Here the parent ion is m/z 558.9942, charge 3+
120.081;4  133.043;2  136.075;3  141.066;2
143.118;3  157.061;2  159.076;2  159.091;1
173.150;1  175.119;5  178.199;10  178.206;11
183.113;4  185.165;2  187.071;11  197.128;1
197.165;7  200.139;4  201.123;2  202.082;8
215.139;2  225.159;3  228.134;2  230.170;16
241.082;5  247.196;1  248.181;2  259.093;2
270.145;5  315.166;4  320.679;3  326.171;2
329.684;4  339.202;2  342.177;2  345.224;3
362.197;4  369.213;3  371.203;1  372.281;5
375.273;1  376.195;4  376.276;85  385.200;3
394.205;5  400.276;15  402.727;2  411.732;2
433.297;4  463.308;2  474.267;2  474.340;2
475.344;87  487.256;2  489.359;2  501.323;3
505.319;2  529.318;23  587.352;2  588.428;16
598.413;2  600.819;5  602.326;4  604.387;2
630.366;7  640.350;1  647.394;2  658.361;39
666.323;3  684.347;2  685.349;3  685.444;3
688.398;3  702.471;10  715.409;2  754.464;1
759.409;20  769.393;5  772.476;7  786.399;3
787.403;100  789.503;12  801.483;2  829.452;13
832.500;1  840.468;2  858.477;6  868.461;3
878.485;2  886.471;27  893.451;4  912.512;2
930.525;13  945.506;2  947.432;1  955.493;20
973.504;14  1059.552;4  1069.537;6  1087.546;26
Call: (tmt)-K(ac)EEEVSNLVK(tmt)
Estimated confidence: fairly high
PTMs: a TMT 6/10/11-plex tag on the N-terminus, acetylation on K1 and a TMT 6/10/11-plex tag on K10; Theoretical neutral mass: 1673.9605 Da; Error: +0.1 ppm; Explained intensity: 76%; Bonds covered: 9 of 9; Protein: Peroxisomal trans-2-enoyl-CoA reductase (Pecr, Q99MZ7); Order not fixed by the main ion series: none
Peak labels:
Imm-K(ac): 143.12
internal NL-CO: 200.14
internal SN: 202.08
internal NL: 228.13
cleaved tag: 230.17
internal EE-H2O: 241.08
internal EE: 259.09
internal SNL: 315.17
b3-H2O²⁺: 320.68
b3²⁺: 329.68
a1: 372.28
y1: 376.28
b4-H2O²⁺: 385.20
b4²⁺: 394.21
b1: 400.28
y2: 475.34
b6²⁺: 487.26
a2: 501.32
b2: 529.32
y3: 588.43
b8²⁺: 600.82
a3: 630.37
b3-H2O: 640.35
b3: 658.36
y4-NH3: 685.44
y4: 702.47
a4: 759.41
b4-H2O: 769.39
y5-NH3: 772.48
b4: 787.40
y5: 789.50
a5: 858.48
b5-H2O: 868.46
b5: 886.47
a6: 945.51
b6-H2O: 955.49
b6: 973.50
a7: 1059.55
b7-H2O: 1069.54
b7: 1087.55

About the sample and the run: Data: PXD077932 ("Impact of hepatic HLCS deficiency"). In terms of species, the sample is from Mus musculus. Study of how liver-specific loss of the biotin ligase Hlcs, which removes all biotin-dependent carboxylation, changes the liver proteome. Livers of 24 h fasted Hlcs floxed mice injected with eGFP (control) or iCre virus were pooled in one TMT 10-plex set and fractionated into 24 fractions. Experimental condition: run type: fraction series; material: liver; genotype: Hlcs floxed; time: 24 h fasted; tmt mix: eGFP-injected control and iCre-injected Hlcs liver knockout; fraction: 18. Proteins were digested with trypsin. These are HCD spectra acquired on Orbitrap Fusion Lumos.